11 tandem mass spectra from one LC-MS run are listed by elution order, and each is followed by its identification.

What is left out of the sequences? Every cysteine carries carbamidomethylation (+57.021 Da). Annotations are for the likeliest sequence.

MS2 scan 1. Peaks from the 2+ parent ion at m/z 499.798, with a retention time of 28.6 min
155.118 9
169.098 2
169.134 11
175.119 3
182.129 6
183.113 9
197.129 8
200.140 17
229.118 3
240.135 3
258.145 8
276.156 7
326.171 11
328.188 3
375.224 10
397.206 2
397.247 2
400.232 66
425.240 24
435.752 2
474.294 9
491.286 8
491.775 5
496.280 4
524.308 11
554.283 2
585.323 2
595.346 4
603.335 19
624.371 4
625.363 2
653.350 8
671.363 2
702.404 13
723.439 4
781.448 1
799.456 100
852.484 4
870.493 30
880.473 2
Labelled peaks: y2 = 276.16 | y3 = 375.22 | y4 = 474.29 | y5 = 603.34 | y6 = 702.40 | y7 = 799.46 | y7++ = 400.23 | y8 = 870.49 | y8++ = 435.75 | b2 = 200.14 | b6 = 624.37 | b7 = 723.44 | b8 = 852.48 | y2-H2O = 258.15 | y5-H2O = 585.32 | y7-H2O = 781.45 | b2-H2O = 182.13 | b2-NH3 = 183.11 | precursor-NH3++ = 491.29 | AP internal = 169.10 | PV-CO internal = 169.13 | PV internal = 197.13 | VE internal = 229.12 | PVE internal = 326.17 | VEV internal = 328.19 | APVE internal = 397.21 | PVEV internal = 425.24 | PVEVV internal = 524.31 | PVEVVE internal = 653.35
Sequence: KAPVEVVEK - 0.99
Calculated monoisotopic mass: 997.5808 Da
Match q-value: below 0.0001
Protein: Valine--tRNA ligase (valS, O67411)
Position in protein: 1133-1141

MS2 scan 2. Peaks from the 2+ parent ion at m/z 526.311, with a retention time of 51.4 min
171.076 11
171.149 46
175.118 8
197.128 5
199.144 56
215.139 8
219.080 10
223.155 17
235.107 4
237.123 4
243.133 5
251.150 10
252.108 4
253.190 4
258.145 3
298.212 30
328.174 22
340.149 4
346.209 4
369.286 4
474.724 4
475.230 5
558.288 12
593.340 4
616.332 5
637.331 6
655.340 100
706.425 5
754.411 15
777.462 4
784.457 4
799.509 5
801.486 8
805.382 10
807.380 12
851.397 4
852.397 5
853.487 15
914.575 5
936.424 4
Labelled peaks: y5 = 558.29 | y6 = 655.34 | y6++ = 328.17 | y7 = 754.41 | b2 = 199.14 | b3 = 298.21 | y6-H2O = 637.33 | a2 = 171.15 | VP internal = 197.13
Sequence: VVVVPPENAK - 0.90
Calculated monoisotopic mass: 1050.6073 Da
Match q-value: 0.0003
Protein: Carbamoyl phosphate synthase small chain (carA, O66727)
Position in protein: 212-221
Likely interfering peptide: HIQTILAQK, charge 2, m/z 526.32; its peaks: b2 = 251.15 | y3 = 346.21 | b5 = 593.34 | b6 = 706.43 | b7 = 777.46 | y7 = 801.49

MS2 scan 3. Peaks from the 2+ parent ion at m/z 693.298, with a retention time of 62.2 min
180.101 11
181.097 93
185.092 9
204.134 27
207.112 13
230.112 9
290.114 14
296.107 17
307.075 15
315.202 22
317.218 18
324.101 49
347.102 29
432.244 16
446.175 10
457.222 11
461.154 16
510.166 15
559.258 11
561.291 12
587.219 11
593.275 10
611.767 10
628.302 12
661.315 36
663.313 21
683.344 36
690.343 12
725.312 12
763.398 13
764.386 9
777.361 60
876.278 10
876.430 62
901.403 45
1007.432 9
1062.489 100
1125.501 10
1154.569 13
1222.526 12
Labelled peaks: y2 = 204.13 | y3 = 317.22 | y4 = 432.24 | y5 = 561.29 | y7 = 777.36 | y8 = 876.43 | y10 = 1062.49 | y11 = 1222.53 | y11++ = 611.77 | b2 = 324.10 | b4 = 510.17 | a2 = 296.11 | CGE internal = 347.10 | SEED internal = 461.15
Sequence: YCGEVSEEDIGK - 0.99
Calculated monoisotopic mass: 1384.5817 Da
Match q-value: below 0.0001
Protein: Aspartate--tRNA(Asp/Asn) ligase (aspS, O67589)
Position in protein: 13-24

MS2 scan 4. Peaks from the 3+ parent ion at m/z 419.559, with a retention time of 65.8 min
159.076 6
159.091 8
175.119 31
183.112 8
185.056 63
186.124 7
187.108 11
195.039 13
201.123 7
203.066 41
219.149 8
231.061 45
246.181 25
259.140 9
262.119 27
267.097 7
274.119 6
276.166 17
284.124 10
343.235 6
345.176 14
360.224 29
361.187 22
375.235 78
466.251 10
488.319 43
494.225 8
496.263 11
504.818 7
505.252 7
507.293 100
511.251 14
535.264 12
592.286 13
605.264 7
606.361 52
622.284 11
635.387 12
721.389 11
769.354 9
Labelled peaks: y1 = 175.12 | y2 = 276.17 | y3 = 375.24 | y4 = 488.32 | y5 = 635.39 | b4 = 494.23 | b5 = 622.28 | b6 = 769.35 | y2-NH3 = 259.14 | b3-H2O = 361.19
Sequence: KYSDQFIVTR - 0.99
Calculated monoisotopic mass: 1255.6561 Da
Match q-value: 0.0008
Protein: Large ribosomal subunit protein uL2 (rplB, O66434)
Position in protein: 289-298
Likely interfering peptide: DDVFNVK, charge 2, m/z 418.71; its peaks: b2 = 231.06 | y2 = 246.18 | y3 = 360.22 | y4 = 507.29 | y5 = 606.36 | y6 = 721.39

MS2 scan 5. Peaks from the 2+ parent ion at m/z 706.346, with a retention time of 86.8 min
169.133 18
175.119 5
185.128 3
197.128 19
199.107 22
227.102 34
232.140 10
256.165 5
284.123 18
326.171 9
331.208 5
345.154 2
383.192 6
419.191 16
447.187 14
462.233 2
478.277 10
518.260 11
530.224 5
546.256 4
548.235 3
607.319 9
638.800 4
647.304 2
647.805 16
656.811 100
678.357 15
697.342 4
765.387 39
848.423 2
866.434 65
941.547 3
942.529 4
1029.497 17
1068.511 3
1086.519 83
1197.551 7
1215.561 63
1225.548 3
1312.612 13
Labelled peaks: y1 = 175.12 | y2 = 232.14 | y3 = 331.21 | y4 = 478.28 | y5 = 607.32 | y6 = 678.36 | y7 = 765.39 | y8 = 866.43 | y9 = 1029.50 | y10 = 1086.52 | y11 = 1215.56 | y12 = 1312.61 | y12++ = 656.81 | b2 = 197.13 | b3 = 326.17 | b4 = 383.19 | b5 = 546.26 | b6 = 647.30 | y8-H2O = 848.42 | y10-H2O = 1068.51 | y11-H2O = 1197.55 | y12-H2O++ = 647.81 | a2 = 169.13 | a5 = 518.26 | precursor-H2O++ = 697.34 | PE-CO internal = 199.11 | PE internal = 227.10 | PEG internal = 284.12 | PEGY internal = 447.19 | PEGYT internal = 548.24
Sequence: VPEGYTSAEFVGR - 0.99
Calculated monoisotopic mass: 1410.6779 Da
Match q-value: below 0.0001
Protein: LL-diaminopimelate aminotransferase (dapL, O66630)
Position in protein: 329-341

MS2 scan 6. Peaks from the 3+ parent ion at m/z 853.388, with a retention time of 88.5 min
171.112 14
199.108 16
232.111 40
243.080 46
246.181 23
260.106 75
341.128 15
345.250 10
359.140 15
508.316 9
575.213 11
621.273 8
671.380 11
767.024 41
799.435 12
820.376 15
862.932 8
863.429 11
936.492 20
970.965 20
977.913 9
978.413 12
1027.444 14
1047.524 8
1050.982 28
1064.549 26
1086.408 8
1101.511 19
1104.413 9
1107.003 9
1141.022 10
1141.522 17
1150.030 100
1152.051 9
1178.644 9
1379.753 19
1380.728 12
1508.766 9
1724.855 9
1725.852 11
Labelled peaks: y2 = 246.18 | y3 = 345.25 | y4 = 508.32 | y5 = 671.38 | y6 = 799.44 | y7 = 936.49 | y8 = 1064.55 | y11 = 1379.75 | y12 = 1508.77 | y14 = 1724.86 | y14++ = 862.93 | y16++ = 970.97 | y17++ = 1050.98 | y18++ = 1101.51 | y19++ = 1150.03 | y19+++ = 767.02 | b2 = 260.11 | y8-NH3 = 1047.52 | y19-H2O++ = 1141.02 | y19-NH3++ = 1141.52 | a2 = 232.11 | PT-CO internal = 171.11 | PT internal = 199.11 | CPT-H2O internal = 341.13 | CPT internal = 359.14 | PTCSE internal = 575.21 | y14++ isotope = 863.43 | y14 isotope = 1725.85
Sequence: VCPTCSESEETTIQHQYYVVK - 0.99
Calculated monoisotopic mass: 2557.1465 Da
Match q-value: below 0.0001
Protein: DNA-directed RNA polymerase subunit beta' (rpoC, O67763)
Position in protein: 1223-1243

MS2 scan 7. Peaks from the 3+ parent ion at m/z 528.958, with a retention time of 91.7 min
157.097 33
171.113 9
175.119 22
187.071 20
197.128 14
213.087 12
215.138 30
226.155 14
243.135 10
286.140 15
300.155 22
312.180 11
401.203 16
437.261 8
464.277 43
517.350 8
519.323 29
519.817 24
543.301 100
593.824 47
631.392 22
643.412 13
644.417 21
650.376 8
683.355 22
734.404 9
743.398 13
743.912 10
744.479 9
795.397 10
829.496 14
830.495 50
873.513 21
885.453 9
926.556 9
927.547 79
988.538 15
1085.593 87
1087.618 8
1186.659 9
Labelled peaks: y4 = 517.35 | y5 = 631.39 | y6 = 744.48 | y7 = 873.51 | y7++ = 437.26 | y8 = 988.54 | y9 = 1085.59 | y9++ = 543.30 | y10++ = 593.82 | y13++ = 743.40 | b2 = 157.10 | b3 = 286.14 | GE internal = 187.07 | LT-H2O internal = 197.13 | PD internal = 213.09 | LT internal = 215.14 | EL internal = 243.14 | GEL internal = 300.16 | GELT internal = 401.20
Sequence: VGELTPDELNTLRK - 0.99
Calculated monoisotopic mass: 1583.8519 Da
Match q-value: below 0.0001
Protein: Small ribosomal subunit protein uS13 (rpsM, O66486)
Position in protein: 45-58

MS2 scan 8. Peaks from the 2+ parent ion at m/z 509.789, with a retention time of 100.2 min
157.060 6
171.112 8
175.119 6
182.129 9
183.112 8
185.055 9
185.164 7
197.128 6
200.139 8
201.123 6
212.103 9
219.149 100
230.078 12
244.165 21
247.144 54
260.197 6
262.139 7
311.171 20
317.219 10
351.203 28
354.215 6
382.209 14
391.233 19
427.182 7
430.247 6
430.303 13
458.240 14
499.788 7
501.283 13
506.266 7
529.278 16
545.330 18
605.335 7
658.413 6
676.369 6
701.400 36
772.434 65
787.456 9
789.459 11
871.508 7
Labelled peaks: y2 = 244.17 | y3 = 391.23 | y6 = 701.40 | y6++ = 351.20 | y7 = 772.43 | y8 = 871.51 | b2 = 247.14 | b5 = 529.28 | a2 = 219.15 | precursor-NH3++ = 501.28 | VA internal = 171.11 | PN internal = 212.10 | PNV internal = 311.17 | VAPN internal = 382.21 | PNVF internal = 458.24
Sequence: FVAPNVFPK - 0.99
Calculated monoisotopic mass: 1017.5648 Da
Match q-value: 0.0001
Protein: Heterodisulfide reductase (hdrD, O67093)
Position in protein: 278-286

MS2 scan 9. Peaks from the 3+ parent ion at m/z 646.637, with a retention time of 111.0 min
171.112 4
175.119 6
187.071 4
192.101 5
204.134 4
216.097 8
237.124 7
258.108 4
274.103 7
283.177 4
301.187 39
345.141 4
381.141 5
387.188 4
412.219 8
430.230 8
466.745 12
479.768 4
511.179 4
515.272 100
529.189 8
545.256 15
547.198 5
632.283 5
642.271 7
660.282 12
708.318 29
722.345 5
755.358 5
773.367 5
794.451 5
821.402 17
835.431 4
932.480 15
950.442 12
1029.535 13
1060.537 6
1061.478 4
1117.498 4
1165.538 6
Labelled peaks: y2 = 204.13 | y3 = 301.19 | y4 = 430.23 | y5 = 545.26 | y6 = 708.32 | y7 = 821.40 | y8 = 950.44 | y10 = 1165.54 | b3 = 274.10 | b6 = 547.20 | b7 = 660.28 | b8 = 773.37 | b11 = 1117.50 | y3-H2O = 283.18 | y4-H2O = 412.22 | y9-NH3 = 1061.48 | b6-H2O = 529.19 | b7-H2O = 642.27 | b8-H2O = 755.36 | a7 = 632.28 | GE internal = 187.07 | SQ internal = 216.10 | QE internal = 258.11 | SQE internal = 345.14 | GSEI internal = 387.19
Sequence: SGEGSEILSQELYDEPGK - 0.99
Calculated monoisotopic mass: 1936.8902 Da
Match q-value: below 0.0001
Protein: Elongation factor Ts (tsf, O66930)
Position in protein: 113-130

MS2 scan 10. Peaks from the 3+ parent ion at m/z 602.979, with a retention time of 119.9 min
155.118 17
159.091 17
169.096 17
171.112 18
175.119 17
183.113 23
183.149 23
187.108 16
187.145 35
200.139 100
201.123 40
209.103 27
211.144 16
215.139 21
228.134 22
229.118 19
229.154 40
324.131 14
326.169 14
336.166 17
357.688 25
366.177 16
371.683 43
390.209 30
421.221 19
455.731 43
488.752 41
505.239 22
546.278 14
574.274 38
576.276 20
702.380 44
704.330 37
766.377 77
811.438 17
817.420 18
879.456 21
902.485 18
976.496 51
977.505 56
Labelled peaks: y6 = 766.38 | y7 = 879.46 | b2 = 209.10 | b3 = 324.13 | b5 = 574.27 | b6++ = 336.17 | b7++ = 371.68 | b8++ = 421.22 | y6-CH4SO = 702.38 | b9-H2O++ = 455.73 | a5 = 546.28 | IPD internal = 326.17 | HDI internal = 366.18
Sequence: AHDIHPAVSIPDLFM(+15.99)K - 0.99
Calculated monoisotopic mass: 1805.9134 Da
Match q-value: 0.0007
Protein: Ribonucleoside-diphosphate reductase subunit alpha (nrdA, O66503)
Position in protein: 340-355

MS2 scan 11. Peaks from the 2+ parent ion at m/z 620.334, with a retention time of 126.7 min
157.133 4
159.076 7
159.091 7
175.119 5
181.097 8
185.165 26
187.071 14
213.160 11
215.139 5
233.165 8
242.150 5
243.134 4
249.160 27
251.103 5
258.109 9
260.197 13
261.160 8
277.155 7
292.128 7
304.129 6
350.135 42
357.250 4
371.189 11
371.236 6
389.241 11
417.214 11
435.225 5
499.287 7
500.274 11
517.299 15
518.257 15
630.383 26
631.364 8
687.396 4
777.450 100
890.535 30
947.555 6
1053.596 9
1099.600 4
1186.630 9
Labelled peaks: y2 = 260.20 | y3 = 389.24 | y4 = 517.30 | y5 = 630.38 | y6 = 777.45 | y7 = 890.54 | y8 = 1053.60 | b2 = 187.07 | b3 = 350.14 | y4-H2O = 499.29 | y4-NH3 = 500.27 | a2 = 159.08 | EL-CO internal = 215.14 | IF-CO internal = 233.17 | IQ internal = 242.15 | EL internal = 243.13 | YI-CO internal = 249.16 | QE internal = 258.11 | IF internal = 261.16 | YI internal = 277.16 | FIQE internal = 518.26
Sequence: ADYIFIQELK - 0.99
Calculated monoisotopic mass: 1238.6547 Da
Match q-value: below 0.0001
Protein: GMP synthase [glutamine-hydrolyzing] (guaA, O66601)
Position in protein: 412-421

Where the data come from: Derived from Aquifex aeolicus. Conditions of this sample: strain: VF5; material: cells; medium: SME mineral medium with thiosulfate under H2/CO2; time: late exponential phase; extract: total protein extract (5% SDS), S-Trap digestion. enzyme=trypsin. Fragmentation was carried out by HCD, with Q Exactive as the instrument.